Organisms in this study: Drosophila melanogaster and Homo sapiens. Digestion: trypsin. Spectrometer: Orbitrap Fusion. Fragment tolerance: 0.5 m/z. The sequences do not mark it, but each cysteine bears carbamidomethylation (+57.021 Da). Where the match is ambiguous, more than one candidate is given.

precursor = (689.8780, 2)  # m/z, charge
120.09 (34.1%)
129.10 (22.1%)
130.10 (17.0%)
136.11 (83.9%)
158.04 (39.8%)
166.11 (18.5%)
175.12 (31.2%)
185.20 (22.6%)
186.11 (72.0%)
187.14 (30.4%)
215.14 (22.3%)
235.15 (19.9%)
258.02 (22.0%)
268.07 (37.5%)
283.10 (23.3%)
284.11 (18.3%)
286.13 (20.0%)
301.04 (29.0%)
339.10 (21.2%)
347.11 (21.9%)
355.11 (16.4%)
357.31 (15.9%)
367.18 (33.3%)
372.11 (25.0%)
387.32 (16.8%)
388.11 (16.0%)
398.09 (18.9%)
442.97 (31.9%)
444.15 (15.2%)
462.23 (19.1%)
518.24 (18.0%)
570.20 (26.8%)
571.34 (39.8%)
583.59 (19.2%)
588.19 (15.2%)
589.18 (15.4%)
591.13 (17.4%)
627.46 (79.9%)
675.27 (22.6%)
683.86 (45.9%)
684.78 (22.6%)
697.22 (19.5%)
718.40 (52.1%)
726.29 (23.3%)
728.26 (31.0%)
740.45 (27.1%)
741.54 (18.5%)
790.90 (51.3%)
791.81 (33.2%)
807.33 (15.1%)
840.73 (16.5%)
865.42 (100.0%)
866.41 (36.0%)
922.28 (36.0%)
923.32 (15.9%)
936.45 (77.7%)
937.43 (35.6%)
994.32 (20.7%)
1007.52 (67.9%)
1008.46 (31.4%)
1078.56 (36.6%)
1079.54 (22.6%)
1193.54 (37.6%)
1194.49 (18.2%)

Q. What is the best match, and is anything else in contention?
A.
- NADAAAFFALIVR, probability 99%

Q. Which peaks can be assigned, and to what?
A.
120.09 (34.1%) imm. F
129.10 (22.1%) ?
130.10 (17.0%) ?
136.11 (83.9%) ?
158.04 (39.8%) a2
166.11 (18.5%) ?
175.12 (31.2%) y1
185.20 (22.6%) ?
186.11 (72.0%) b2
187.14 (30.4%) ?
215.14 (22.3%) ?
235.15 (19.9%) ?
258.02 (22.0%) ?
268.07 (37.5%) ?
283.10 (23.3%) b3-H2O
284.11 (18.3%) ?
286.13 (20.0%) ?
301.04 (29.0%) b3
339.10 (21.2%) ?
347.11 (21.9%) ?
355.11 (16.4%) b4-NH3
357.31 (15.9%) ?
367.18 (33.3%) ?
372.11 (25.0%) b4
387.32 (16.8%) y3
388.11 (16.0%) ?
398.09 (18.9%) ?
442.97 (31.9%) b5
444.15 (15.2%) ?
462.23 (19.1%) ?
518.24 (18.0%) ?
570.20 (26.8%) ?
571.34 (39.8%) y5
583.59 (19.2%) ?
588.19 (15.2%) ?
589.18 (15.4%) ?
591.13 (17.4%) ?
627.46 (79.9%) ?
675.27 (22.6%) ?
683.86 (45.9%) ?
684.78 (22.6%) ?
697.22 (19.5%) ?
718.40 (52.1%) y6
726.29 (23.3%) ?
728.26 (31.0%) ?
740.45 (27.1%) ?
741.54 (18.5%) ?
790.90 (51.3%) ?
791.81 (33.2%) ?
807.33 (15.1%) ?
840.73 (16.5%) ?
865.42 (100.0%) y7
866.41 (36.0%) y7 13C
922.28 (36.0%) ?
923.32 (15.9%) ?
936.45 (77.7%) y8
937.43 (35.6%) y8 13C
994.32 (20.7%) ?
1007.52 (67.9%) y9
1008.46 (31.4%) y9 13C
1078.56 (36.6%) y10
1079.54 (22.6%) y10 13C
1193.54 (37.6%) y11
1194.49 (18.2%) y11 13C

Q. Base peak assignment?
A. You are looking at y7 at m/z 865.42, which corresponds to the last 7 residues (FFALIVR), charge 1+.